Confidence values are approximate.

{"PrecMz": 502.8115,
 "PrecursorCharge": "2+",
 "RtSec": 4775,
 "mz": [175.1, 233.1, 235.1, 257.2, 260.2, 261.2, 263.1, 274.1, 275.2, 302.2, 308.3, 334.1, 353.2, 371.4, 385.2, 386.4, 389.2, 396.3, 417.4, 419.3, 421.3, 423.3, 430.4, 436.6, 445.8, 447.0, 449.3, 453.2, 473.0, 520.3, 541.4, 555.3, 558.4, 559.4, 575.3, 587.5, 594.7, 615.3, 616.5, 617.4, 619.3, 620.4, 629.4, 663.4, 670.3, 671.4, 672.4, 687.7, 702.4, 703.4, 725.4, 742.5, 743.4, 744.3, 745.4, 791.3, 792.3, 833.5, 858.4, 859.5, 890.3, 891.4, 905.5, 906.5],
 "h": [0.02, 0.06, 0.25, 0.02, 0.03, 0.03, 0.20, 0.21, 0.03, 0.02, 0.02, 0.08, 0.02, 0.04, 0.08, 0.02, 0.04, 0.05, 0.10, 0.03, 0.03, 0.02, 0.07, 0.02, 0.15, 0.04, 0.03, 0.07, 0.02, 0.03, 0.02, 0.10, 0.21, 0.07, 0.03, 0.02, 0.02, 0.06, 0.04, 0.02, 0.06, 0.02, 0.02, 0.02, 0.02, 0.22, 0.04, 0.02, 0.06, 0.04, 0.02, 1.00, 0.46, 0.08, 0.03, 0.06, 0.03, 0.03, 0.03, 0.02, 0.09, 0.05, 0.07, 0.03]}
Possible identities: {"VYALQGLLK": 0.99}
Modifications: none
Formula: C48H81N11O12
Theoretical neutral mass: 1003.6066 Da
Error: +1.8 ppm
Explained intensity: 60%
Fragment ions:
ion	m/z
y2	260.2
y4	430.4
y5	558.4
y6	671.4
y7	742.5
y8	905.5
b2	263.1
b3	334.1
b5	575.3
b7	745.4
b8	858.4
y5-NH3	541.4
b6-NH3	615.3
a2	235.1
a4	419.3
y5 isotope	559.4
y6 isotope	672.4
y7 isotope	743.4
b8 isotope	859.5
y8 isotope	906.5

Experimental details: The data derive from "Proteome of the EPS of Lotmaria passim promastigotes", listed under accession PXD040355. The study characterises the protein composition of extracellular polymeric substances (EPS) with extracellular vesicles secreted by promastigotes of the honeybee trypanosomatid parasite Lotmaria passim. EPS from late-log cultures was collected by ultracentrifugation and profiled by LC-MS/MS, and the protein list was compared with published vesicle proteomes of other trypanosomatids. The sample: organism: Lotmaria passim; material: extracellular polymeric substances with extracellular vesicles from promastigotes; time: late-log phase; extract: 100,000 x g ultracentrifugation pellet, in-gel trypsin digest. The digestion used trypsin. Instrument = LTQ Orbitrap Velos; fragmentation = CID. Fragment m/z values are accurate only to about 0.5.